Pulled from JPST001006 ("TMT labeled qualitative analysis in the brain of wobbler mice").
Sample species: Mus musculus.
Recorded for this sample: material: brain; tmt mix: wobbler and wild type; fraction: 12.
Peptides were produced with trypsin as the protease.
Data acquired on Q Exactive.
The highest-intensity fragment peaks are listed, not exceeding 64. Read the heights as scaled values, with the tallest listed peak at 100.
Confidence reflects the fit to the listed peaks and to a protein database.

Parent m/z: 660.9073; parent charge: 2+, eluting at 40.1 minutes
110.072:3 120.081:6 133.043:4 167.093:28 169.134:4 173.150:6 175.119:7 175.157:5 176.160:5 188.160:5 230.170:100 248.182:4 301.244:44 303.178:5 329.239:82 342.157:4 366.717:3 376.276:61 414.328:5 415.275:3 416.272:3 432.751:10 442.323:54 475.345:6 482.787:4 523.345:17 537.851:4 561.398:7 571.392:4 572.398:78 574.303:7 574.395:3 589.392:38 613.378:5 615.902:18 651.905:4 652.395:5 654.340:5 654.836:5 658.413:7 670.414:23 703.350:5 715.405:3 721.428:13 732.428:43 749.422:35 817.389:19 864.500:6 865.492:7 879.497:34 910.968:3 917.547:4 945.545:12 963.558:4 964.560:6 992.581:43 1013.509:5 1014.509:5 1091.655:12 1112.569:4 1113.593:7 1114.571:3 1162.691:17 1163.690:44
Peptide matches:
* [+229.1629]-VLFC[+57.0215]PVK[+229.1629] (prob. 0.99)
Mods: a TMT 6/10/11-plex tag on the N-terminus, carbamidomethylation on C4 and a TMT 6/10/11-plex tag on K7
Calculated monoisotopic mass: 1319.8041 Da
Share of listed intensity explained: 67%
Taxon: Mus musculus
Order not shown by the fragments: none
Marked peaks:
376.28: y1
475.35: y2
572.40: y3
732.43: y4
366.72: y4^2
879.50: y5
992.58: y6
329.24: b1
442.32: b2
589.39: b3
749.42: b4
945.55: b6
715.41: y4-NH3
301.24: a1
414.33: a2
561.40: a3
721.43: a4
917.55: a6
651.91: precursor-H2O^2
652.40: precursor-NH3^2
120.08: imm F
133.04: imm C(cam)
230.17: cleaved tag